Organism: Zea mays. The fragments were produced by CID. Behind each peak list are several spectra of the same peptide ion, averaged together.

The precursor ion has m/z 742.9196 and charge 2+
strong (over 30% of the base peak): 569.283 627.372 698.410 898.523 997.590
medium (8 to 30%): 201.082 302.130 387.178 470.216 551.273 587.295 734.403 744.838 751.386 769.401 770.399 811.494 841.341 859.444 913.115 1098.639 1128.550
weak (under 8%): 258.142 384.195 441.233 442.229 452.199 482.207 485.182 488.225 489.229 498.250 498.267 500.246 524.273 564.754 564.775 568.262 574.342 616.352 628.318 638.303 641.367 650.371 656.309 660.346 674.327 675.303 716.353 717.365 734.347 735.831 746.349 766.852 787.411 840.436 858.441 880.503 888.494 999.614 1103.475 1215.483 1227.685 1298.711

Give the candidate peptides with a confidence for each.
{"SVAETVSLAPEIIR": 0.99}

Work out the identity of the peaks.
y5 at 627.372, y6 at 698.410, y7 at 811.494, y8 at 898.523, y9 at 997.590, y10 at 1098.639, y11 at 1227.685, y12 at 1298.711, b3 at 258.142, b4 at 387.178, b5 at 488.225, b6 at 587.295, b7 at 674.327, b8 at 787.411, b9 at 858.441, y8-H2O at 880.503, b5-H2O at 470.216, b6-H2O at 569.283, b7-H2O at 656.309, b8-H2O at 769.401, b9-H2O at 840.436, p-NH3++ at 734.403, AE internal at 201.082, AET internal at 302.130

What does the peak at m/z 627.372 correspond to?
mz=627.372; ion=y5; description=the last 5 residues (PEIIR), charge 1+

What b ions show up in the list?
b3, b4, b5, b6, b7, b8 and b9.

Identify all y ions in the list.
y5, y6, y7, y8, y9, y10, y11 and y12.